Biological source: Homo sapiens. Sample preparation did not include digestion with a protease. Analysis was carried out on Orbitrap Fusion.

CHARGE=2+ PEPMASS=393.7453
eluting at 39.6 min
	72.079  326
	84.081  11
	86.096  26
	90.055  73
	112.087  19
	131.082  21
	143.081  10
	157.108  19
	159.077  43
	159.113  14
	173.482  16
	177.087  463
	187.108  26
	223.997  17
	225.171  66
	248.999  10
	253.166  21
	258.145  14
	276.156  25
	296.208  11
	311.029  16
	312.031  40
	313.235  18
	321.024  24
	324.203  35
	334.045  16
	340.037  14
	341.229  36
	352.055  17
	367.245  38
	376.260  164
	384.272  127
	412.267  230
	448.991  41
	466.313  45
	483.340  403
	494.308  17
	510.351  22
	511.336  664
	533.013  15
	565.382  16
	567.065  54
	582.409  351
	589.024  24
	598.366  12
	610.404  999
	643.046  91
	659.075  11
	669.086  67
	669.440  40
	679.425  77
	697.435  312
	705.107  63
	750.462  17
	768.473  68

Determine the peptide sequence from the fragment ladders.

The neutral mass of the precursor (m/z 393.7453, 2+) is 785.476 Da.

Stepping through the y ions from the C-terminus, beginning from water plus a proton (19.018):
y1 90.055: +71.037 = A
y2 177.087: +87.032 = S
y3 276.156: +99.069 = V
Last y -> MH+ (whole peptide): 510.33 = an unassigned stretch

We read the b series from the N-terminus, starting from a proton (1.007):
b 341.229: +340.222 = an unassigned stretch
b 412.267: +71.038 = A
b 511.336: +99.069 = V
b 610.404: +99.068 = V
b 697.435: +87.031 = S
Last b -> MH+ - H2O (whole peptide): 71.04 = A

So far the sequence reads [gap 340.222]AVVSA, with masses in place of the unread parts.

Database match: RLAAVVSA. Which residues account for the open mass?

Gap 340.222 -> RLA (340.222)
Total: 785.476 Da calculated, 785.476 Da from the precursor.

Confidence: 0.99
Explained peaks: [(610.404, "b6"), (511.336, "b5"), (177.087, "y2"), (483.340, "a5"), (582.409, "a6"), (72.079, "V immonium"), (697.435, "b7"), (412.267, "b4"), (384.272, "a4"), (679.425, "b7-H2O"), (90.055, "y1"), (159.077, "y2-H2O"), (669.440, "a7"), (341.229, "b3"), (324.203, "b3-NH3"), (187.108, "VS internal"), (86.096, "L/I immonium"), (276.156, "y3"), (253.166, "b2-NH3"), (112.087, "R-NH3 immonium"), (313.235, "a3"), (494.308, "b5-NH3"), (159.113, "VS-CO internal"), (258.145, "y3-H2O"), (143.081, "AA internal")]